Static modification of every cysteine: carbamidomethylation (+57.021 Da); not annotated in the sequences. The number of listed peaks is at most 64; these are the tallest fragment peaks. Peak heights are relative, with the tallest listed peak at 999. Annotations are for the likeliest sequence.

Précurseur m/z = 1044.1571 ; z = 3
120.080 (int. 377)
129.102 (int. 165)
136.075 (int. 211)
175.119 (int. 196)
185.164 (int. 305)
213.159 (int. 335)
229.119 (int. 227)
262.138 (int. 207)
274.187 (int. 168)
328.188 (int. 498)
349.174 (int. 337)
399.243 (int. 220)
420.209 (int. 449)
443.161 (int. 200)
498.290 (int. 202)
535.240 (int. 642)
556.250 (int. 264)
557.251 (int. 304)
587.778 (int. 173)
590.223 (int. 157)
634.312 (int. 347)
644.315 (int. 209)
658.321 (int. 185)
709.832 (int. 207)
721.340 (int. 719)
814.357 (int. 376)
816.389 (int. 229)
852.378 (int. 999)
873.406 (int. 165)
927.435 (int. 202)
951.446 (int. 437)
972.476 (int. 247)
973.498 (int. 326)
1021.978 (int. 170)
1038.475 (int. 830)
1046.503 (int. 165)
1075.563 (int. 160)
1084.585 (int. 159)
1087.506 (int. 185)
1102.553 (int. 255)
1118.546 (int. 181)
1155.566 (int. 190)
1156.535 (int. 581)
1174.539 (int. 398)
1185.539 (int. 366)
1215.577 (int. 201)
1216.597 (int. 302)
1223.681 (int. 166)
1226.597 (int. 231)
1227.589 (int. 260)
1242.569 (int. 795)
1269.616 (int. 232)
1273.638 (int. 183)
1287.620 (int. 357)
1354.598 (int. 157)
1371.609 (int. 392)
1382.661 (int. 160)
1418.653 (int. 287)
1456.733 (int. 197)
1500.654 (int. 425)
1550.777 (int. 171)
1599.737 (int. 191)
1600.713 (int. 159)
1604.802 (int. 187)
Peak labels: 262.138 is y2 +DK, 349.174 is y3 +S, 420.209 is y4 +A, 535.240 is y5 +D, 634.312 is y6 +V, 721.340 is y7 +S, 852.378 is y8 +M, 951.446 is y9 +V, 1038.475 is y10 +S, 1185.539 is y11 +F, 1242.569 is y12 +G, 1371.609 is y13 +E, 1500.654 is y14 +E, 1599.737 is y15 +V, 213.159 is b2 +VL, 328.188 is b3 +D, 498.290 is b5 +VA, 658.321 is b6 +C, 816.389 is b8 +GT, 873.406 is b9 +G, 972.476 is b10 +V, 1087.506 is b11 +D, 1174.539 is b12 +S, 1287.620 is b13 +I, 1418.653 is b14 +M, 129.102 is y1-H2O, 1354.598 is y13-NH3, 1156.535 is b12-H2O, 1269.616 is b13-H2O, 185.164 is a2, 229.119 is internal LD, 120.080 is immonium F
Possible peptides:
1. VLDVACGTGVDSIMLVEEGFSVMSVDASDK [0.99]
PTMs: only the fixed ones
Formula: C132H216N32O49S3
Calculated monoisotopic mass: 3129.4556 Da
Error: -2.0 ppm
Share of listed intensity explained: 65%
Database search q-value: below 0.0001
Taxon: Mus musculus
Residues the ladder does not order: V1-L2, V4-A5, G7-T8, D29-K30

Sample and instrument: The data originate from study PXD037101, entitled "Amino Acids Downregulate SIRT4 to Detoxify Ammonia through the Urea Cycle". Taxonomy: Mus musculus. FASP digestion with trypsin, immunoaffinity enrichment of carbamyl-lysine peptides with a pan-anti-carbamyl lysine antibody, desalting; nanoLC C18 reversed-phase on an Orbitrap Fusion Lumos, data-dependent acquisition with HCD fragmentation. Conditions of this sample: material: liver; extract: carbamyl-lysine peptide immunoenrichment. The digestion used trypsin. Instrument and fragmentation method: Orbitrap Fusion Lumos, HCD.